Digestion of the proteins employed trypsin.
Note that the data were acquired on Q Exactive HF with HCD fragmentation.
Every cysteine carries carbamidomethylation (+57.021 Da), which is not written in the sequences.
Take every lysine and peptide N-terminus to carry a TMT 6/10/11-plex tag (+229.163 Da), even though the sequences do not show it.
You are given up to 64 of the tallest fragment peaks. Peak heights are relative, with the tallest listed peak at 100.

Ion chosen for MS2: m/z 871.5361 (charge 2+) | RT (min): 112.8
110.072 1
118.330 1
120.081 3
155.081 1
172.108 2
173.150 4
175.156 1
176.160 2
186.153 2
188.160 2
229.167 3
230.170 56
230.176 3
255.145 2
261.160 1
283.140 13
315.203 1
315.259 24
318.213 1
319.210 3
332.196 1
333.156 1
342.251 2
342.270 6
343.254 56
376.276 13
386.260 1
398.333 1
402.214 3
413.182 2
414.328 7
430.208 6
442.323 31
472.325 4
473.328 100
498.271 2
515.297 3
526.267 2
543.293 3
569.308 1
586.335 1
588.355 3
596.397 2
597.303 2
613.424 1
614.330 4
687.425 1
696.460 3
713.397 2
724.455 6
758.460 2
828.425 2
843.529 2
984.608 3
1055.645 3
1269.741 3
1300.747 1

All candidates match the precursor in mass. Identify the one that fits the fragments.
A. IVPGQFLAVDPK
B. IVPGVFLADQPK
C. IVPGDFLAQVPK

IVPGQFLAVDPK, candidate A. Matched b and y ion counts: 13 for A, 7 for B and 7 for C.

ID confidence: 99%
Marked peaks:
- imm(F), 120.081
- int. PG, 155.081
- tag ion, 230.170
- int. FL, 261.160
- int. PGQ, 283.140
- a1, 315.259
- int. FLA, 332.196
- int. GQF, 333.156
- b1, 343.254
- y1, 376.276
- a2, 414.328
- int. PGQF, 430.208
- b2, 442.323
- y2, 473.328
- int. PGQFL, 543.293
- y3, 588.355
- b4, 596.397
- int. PGQFLA, 614.330
- y4, 687.425
- a5, 696.460
- b5, 724.455
- y5, 758.460
- b7, 984.608
- b8, 1055.645
- b10, 1269.741
- y10, 1300.747